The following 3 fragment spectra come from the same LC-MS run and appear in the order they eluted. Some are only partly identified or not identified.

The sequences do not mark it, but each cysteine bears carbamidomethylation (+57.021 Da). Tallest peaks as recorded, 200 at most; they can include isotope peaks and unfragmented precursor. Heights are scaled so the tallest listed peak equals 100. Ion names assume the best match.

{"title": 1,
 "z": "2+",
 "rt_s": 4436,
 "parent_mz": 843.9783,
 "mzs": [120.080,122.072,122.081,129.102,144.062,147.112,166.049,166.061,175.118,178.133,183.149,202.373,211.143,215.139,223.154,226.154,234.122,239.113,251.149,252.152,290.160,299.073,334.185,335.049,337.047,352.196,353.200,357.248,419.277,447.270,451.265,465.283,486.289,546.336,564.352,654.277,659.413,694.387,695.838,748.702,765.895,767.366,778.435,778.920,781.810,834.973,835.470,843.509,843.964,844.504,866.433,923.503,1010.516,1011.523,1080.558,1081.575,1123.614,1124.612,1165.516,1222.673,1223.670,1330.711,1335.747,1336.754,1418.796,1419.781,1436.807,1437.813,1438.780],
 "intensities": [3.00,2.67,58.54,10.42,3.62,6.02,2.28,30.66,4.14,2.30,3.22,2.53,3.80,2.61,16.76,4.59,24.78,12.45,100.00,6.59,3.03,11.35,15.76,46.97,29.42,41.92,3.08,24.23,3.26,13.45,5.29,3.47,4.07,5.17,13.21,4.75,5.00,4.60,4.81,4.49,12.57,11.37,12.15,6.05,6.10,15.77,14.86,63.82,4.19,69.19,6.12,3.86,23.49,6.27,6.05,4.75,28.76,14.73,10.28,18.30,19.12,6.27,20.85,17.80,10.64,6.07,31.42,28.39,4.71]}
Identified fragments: none
Interpretation: no reliable match

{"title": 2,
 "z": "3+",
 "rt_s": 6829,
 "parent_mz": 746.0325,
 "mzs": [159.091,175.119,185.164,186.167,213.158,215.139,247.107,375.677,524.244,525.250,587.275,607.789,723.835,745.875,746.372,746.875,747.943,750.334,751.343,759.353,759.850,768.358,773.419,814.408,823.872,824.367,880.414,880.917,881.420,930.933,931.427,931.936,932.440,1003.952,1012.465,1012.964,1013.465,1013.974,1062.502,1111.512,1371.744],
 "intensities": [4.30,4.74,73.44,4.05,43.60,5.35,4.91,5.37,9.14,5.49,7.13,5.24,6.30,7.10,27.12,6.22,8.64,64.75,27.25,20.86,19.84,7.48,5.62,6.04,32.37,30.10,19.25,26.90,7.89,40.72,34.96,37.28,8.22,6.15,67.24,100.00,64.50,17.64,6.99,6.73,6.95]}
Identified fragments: none
Interpretation: none found

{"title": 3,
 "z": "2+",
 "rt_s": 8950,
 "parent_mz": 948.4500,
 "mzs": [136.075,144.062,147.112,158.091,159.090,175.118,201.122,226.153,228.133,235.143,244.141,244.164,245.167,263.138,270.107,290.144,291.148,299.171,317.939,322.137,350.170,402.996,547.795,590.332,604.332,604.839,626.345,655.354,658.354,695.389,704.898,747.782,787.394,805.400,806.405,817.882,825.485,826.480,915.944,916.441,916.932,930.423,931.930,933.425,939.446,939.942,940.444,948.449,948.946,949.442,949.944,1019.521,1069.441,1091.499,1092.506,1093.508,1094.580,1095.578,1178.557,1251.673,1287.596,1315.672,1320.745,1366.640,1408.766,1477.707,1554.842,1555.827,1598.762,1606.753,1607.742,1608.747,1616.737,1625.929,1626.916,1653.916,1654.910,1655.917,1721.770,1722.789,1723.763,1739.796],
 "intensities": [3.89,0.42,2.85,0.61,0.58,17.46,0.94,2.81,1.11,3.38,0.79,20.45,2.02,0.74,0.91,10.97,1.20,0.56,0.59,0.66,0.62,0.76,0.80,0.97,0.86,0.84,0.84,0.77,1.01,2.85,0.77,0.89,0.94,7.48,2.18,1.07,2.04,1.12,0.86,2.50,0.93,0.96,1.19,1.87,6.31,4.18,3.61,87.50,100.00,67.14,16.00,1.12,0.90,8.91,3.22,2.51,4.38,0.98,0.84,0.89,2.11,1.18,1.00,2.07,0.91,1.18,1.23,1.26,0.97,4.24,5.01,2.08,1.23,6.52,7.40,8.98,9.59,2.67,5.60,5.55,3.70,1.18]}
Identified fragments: none
Interpretation: not identified

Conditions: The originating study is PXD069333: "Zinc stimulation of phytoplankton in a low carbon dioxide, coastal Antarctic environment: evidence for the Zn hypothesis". Shipboard incubation experiments with natural coastal Antarctic phytoplankton communities tested whether zinc, iron and vitamin B12 limit growth. Seawater was amended with iron, zinc, B12, combinations, or the iron chelator desferrioxamine B, and the biomass was analysed by metaproteomics to detect zinc and iron stress proteins. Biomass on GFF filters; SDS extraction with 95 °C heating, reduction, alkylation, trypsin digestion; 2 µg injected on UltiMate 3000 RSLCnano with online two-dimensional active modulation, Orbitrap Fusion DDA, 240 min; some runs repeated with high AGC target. Recorded for this sample: organism: marine phytoplankton community (marine metagenome); material: seawater particulate biomass on GFF filter; setting: coastal Antarctic surface ocean, shipboard incubation; treatment: iron + zinc. Digestion: trypsin. Measured on Orbitrap Fusion.